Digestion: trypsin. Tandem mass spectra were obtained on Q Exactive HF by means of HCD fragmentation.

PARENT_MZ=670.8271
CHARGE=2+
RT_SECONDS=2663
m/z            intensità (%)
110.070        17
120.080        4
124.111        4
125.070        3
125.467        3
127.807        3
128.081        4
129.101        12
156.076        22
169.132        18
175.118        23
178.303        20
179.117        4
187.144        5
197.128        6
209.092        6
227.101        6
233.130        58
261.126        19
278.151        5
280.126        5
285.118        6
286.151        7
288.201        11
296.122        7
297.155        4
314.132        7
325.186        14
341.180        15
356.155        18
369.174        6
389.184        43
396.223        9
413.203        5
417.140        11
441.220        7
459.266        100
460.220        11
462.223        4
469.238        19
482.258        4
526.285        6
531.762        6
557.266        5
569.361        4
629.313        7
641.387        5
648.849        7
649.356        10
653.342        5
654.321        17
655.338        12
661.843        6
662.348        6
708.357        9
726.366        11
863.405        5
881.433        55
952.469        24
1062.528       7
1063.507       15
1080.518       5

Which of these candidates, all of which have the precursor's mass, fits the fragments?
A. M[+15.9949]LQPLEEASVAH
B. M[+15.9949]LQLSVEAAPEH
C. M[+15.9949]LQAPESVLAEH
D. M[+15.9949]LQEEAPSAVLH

Answer C: M[+15.9949]LQAPESVLAEH. The b and y ions that match come to 5 for A, 6 for B, 12 for C and 5 for D.

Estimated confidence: very high
Peaks accounted for: {"110.07": "H immonium", "156.08": "y1", "197.13": "b2-CH4SO", "209.09": "int. PE-H2O", "227.10": "int. PE", "233.13": "a2", "261.13": "b2", "285.12": "y2", "296.12": "int. PES-H2O", "297.16": "int. QAP", "314.13": "int. PES", "325.19": "b3-CH4SO", "356.16": "y3", "389.18": "b3", "396.22": "b4-CH4SO", "413.20": "int. PESV", "441.22": "y8(2+)", "460.22": "b4", "469.24": "y4", "526.29": "int. PESVL", "531.76": "y10-H2O(2+)", "655.34": "y6", "881.43": "y8", "952.47": "y9", "1063.51": "y10-NH3", "1080.52": "y10"}